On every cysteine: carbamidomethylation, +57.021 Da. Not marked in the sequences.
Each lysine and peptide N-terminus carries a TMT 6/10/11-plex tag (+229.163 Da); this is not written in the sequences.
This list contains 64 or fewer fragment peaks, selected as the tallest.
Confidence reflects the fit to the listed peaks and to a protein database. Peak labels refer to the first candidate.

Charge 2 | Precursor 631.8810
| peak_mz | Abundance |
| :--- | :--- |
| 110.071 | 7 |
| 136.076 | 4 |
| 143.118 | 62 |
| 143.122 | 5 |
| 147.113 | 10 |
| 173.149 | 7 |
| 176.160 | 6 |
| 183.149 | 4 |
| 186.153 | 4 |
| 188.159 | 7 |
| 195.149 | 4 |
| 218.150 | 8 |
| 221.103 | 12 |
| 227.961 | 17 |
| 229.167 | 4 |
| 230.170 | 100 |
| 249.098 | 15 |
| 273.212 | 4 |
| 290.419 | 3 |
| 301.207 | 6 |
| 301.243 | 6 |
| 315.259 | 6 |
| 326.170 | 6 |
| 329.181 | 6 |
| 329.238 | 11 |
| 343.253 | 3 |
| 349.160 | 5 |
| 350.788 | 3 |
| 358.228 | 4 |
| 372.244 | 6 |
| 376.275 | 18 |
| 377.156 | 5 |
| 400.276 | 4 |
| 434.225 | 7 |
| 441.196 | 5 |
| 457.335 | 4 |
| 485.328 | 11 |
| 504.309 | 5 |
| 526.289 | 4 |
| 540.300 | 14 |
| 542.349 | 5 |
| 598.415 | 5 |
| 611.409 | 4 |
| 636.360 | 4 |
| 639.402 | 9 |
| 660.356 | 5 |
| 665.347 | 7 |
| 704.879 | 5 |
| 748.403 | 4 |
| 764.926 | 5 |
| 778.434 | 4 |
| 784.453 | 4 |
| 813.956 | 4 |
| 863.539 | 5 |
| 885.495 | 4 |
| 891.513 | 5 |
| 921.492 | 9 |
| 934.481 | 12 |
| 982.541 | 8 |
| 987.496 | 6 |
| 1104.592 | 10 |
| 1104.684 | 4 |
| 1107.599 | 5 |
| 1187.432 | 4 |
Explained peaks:
| m/z | ion |
|---|---|
| 376.275 | y1 +K |
| 665.347 | y3 +CE |
| 778.434 | y4 +I |
| 891.513 | y5 +L |
| 301.207 | b1 +A |
| 372.244 | b2 +A |
| 485.328 | b3 +L |
| 598.415 | b4 +I |
| 273.212 | a1 |
| 457.335 | a3 |
| 230.170 | cleaved tag |
ID: AALICEK - 90%
Elemental formula: C50[13C]8H101N11[15N]2O15S | Monoisotopic mass: 1261.7470 Da | Precursor mass error: +0.4 ppm | Bonds covered: 5 of 6 | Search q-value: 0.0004 | Taxon: Drosophila melanogaster | Observed mass: 1261.747 Da | Order not fixed by the main ion series: C5-E6

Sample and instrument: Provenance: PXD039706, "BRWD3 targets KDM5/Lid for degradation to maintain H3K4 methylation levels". The biological source of the sample is Drosophila melanogaster. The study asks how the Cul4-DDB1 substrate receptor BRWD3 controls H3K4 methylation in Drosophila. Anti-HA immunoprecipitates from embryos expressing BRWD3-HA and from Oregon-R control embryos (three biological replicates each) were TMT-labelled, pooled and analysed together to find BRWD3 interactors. The sample: material: embryos; time: 18-24 h after egg laying; extract: anti-HA immunoprecipitation; mixed conditions: BRWD3-HA IP and Oregon-R control IP, 3 replicates each. enzyme=trypsin. The instrument in this experiment was Orbitrap Fusion; ions were fragmented by HCD.